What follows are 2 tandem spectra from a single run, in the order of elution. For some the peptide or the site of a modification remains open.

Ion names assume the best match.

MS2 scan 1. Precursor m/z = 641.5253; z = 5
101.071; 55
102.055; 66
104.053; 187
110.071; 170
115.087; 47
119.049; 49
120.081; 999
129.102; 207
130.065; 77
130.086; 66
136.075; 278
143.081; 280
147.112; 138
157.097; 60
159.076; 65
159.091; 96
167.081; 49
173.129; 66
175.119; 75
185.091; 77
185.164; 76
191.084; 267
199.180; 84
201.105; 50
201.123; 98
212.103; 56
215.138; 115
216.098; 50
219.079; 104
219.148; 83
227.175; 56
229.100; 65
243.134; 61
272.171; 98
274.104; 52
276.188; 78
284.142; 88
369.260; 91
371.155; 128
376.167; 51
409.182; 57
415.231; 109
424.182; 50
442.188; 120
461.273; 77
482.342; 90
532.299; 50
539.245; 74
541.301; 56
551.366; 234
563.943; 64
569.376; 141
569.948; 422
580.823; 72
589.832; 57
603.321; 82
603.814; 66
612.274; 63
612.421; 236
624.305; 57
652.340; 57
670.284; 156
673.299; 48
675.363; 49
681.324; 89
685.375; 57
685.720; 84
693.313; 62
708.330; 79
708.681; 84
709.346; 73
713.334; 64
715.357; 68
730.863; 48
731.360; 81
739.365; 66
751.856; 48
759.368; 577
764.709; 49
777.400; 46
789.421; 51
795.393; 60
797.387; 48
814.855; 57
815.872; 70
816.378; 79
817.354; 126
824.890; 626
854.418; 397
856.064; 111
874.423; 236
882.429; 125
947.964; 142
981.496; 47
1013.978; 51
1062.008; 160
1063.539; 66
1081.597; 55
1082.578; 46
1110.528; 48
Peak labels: 624.31 (y(10)++), 681.32 (y(11)++ +N), 730.86 (y(12)++ +V), 759.37 (y(13)++ +G), 824.89 (y(14)++ +M), 874.42 (y(15)++ +V), 947.96 (y(16)++ +F), 1062.01 (y(18)++ +PM), 708.33 (y(18)+++), 369.26 (b(3) +RVI), 482.34 (b(4) +I), 569.38 (b(5) +S), 1081.60 (b(11)), 541.30 (b(11)++), 589.83 (b(12)++ +P), 816.38 (y(14)-NH3++), 120.08 (b(2)-NH3++), 551.37 (b(5)-H2O), 276.19 (b(5)-H2O++), 532.30 (b(11)-H2O++), 580.82 (b(12)-H2O++), 274.10 (internal SAD), 371.16 (internal PSAD), 376.17 (internal PMF), 442.19 (internal PSADA), 539.25 (internal PSADAP), 102.06 (Imm-E), 104.05 (Imm-M), 110.07 (Imm-H), 136.08 (Imm-Y), 731.36 (y(12)++ M+1)
Best match: RVIISAPSADAPMFVMGVNHEKYDN[Deamidated]SLKI (low, 60%); RVIISAPSADAPMFVMGVN[Deamidated]HEKYDNSLKI (very low, 30%)
Positional isomers that this scan does not fully resolve.
Protein's organism: Homo sapiens

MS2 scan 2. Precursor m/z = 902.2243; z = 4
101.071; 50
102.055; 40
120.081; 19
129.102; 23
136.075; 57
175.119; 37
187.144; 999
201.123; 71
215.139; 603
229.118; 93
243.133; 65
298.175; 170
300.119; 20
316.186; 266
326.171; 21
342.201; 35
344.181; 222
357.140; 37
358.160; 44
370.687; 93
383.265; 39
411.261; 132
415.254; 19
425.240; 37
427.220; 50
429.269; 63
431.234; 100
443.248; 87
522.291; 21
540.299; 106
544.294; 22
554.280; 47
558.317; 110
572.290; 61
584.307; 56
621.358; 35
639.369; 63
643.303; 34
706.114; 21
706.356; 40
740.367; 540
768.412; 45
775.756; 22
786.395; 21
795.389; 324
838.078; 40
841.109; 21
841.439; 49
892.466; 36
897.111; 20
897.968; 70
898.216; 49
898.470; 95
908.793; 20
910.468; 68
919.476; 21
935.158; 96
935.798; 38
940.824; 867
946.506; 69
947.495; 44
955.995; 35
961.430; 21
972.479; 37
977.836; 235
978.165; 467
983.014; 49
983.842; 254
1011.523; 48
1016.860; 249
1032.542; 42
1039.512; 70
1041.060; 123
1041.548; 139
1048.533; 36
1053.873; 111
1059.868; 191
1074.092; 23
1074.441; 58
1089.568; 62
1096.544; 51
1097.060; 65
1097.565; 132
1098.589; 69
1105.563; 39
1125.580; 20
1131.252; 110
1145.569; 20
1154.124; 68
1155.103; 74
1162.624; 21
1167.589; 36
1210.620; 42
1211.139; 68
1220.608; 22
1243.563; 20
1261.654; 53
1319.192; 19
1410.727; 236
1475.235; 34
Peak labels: 427.22 (y(7)++), 1154.12 (y(20)++), 841.11 (y(22)+++ +TI), 1410.73 (y(25)++ +PSD), 940.82 (y(25)+++), 1475.24 (y(26)++ +E), 983.84 (y(26)+++), 1016.86 (y(27)+++ +V), 1059.87 (y(28)+++ +E), 1097.57 (y(29)+++ +L), 1131.25 (y(30)+++ +T), 215.14 (b(2) +TI), 316.19 (b(3) +T), 429.27 (b(4) +L), 558.32 (b(5) +E), 298.18 (b(3)-H2O), 411.26 (b(4)-H2O), 540.30 (b(5)-H2O), 639.37 (b(6)-H2O), 768.41 (b(7)-H2O), 1097.06 (b(20)-H2O++), 1155.10 (b(21)-NH3++), 187.14 (a(2)), 897.97 (precursor-NH3++++), 201.12 (internal EV-CO), 229.12 (internal EV), 243.13 (internal LE), 300.12 (internal PSD), 326.17 (internal VEP), 342.20 (internal LEV), 344.18 (internal TLE), 358.16 (internal EVE), 443.25 (internal TLEV), 101.07 (Imm-Q), 102.06 (Imm-E), 841.44 (y(22)+++ M+1), 898.22 (precursor-NH3++++ M+1), 898.47 (precursor-NH3++++ M+2)
Best match: TITLEVEPSDTIEN[Deamidated]VKAKIQDKEGIPPDQQRL (very low, 30%); TITLEVEPSDTIENVKAKIQ[Deamidated]DKEGIPPDQQRL (very low, 20%); TITLEVEPSDTIENVKAKIQDKEGIPPDQ[Deamidated]QRL (very low, 20%); TITLEVEPSDTIENVKAKIQDKEGIPPDQQ[Deamidated]RL (very low, 15%)
Positional isomers that this scan does not fully resolve.

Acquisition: The sample is from Homo sapiens. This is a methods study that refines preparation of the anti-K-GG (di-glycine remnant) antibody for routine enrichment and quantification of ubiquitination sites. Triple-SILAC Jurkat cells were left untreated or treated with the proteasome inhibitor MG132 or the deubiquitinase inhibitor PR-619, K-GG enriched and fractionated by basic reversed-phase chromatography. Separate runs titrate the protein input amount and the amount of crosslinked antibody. Conditions of this sample: extract: K-GG peptide immunoprecipitation; dose: 10 mg protein input. Which fragmentation method? HCD.